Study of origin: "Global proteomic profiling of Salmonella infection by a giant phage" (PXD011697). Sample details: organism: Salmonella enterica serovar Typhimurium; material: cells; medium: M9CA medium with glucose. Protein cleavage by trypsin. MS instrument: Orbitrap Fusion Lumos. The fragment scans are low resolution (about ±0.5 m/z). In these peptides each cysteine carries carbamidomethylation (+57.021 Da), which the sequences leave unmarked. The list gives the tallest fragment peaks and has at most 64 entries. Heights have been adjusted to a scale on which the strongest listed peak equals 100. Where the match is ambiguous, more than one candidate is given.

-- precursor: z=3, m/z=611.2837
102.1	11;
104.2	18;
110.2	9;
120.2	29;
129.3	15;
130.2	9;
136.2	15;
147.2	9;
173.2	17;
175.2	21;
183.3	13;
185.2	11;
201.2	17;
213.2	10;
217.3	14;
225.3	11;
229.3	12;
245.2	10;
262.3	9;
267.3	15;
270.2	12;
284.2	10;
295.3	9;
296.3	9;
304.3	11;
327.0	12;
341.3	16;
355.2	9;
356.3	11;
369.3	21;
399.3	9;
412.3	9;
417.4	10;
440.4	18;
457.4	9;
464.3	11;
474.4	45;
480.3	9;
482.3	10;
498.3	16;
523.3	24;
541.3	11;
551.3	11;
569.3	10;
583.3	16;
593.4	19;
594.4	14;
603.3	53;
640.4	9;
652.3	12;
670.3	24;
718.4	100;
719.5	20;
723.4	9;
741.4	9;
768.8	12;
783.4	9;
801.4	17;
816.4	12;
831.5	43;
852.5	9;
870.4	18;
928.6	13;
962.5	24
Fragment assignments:
102.1 a1
104.2 M immonium
173.2 a2
175.2 y1
270.2 a3
304.3 y2
417.4 y3
474.4 y4
541.3 a6
551.3 b6-H2O
569.3 b6
603.3 y5
640.4 b7
718.4 y6
719.5 y6+i
723.4 b8-H2O
741.4 b8
816.4 y15^2
831.5 y7
870.4 b9
962.5 y8
Leading candidate: EAPN[+0.9840]GVATEMLDEGLER
Assignment confidence: 0.90
Modified residues: deamidation on N4; Precursor mass error: -0.7 ppm; Backbone bonds with an ion: 12 of 16; Order not fixed by the main ion series: E1-A2, P3-V6